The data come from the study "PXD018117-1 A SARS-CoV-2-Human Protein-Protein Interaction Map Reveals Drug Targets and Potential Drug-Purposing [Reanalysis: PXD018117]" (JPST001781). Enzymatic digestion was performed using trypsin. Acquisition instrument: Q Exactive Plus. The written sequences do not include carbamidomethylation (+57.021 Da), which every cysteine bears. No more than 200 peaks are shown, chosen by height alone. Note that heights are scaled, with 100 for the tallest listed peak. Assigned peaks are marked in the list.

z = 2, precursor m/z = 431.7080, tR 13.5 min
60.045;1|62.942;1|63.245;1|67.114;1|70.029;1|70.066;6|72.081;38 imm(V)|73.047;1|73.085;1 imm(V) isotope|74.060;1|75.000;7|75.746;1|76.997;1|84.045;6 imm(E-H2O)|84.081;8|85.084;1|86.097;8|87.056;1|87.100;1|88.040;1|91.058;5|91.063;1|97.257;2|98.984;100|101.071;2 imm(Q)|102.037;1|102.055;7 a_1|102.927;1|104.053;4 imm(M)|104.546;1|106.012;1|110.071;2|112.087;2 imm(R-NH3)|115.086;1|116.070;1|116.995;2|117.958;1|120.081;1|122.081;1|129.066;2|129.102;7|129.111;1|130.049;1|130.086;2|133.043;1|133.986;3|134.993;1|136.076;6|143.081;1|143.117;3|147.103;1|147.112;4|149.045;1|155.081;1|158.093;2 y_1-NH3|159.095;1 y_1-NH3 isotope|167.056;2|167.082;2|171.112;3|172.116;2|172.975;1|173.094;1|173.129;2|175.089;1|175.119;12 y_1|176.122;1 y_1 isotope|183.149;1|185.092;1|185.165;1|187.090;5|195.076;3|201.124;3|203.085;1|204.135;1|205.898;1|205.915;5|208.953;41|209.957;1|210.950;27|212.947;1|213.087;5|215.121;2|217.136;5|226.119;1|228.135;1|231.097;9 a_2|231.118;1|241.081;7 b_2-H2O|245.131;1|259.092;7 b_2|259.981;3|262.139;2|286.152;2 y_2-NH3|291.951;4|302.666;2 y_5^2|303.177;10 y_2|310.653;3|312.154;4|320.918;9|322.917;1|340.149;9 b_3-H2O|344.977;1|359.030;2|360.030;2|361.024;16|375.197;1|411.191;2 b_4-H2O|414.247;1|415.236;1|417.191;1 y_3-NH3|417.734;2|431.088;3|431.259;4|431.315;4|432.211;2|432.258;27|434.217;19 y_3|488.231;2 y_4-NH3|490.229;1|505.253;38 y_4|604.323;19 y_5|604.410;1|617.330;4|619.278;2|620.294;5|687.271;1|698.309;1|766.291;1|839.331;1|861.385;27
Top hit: EEVAMQR
Confidence: confident
Modified residues: none | Chemical formula: C34H59N11O13S | Error: -0.0 ppm | Explained intensity: 31% | Backbone bonds with an ion: 5 of 6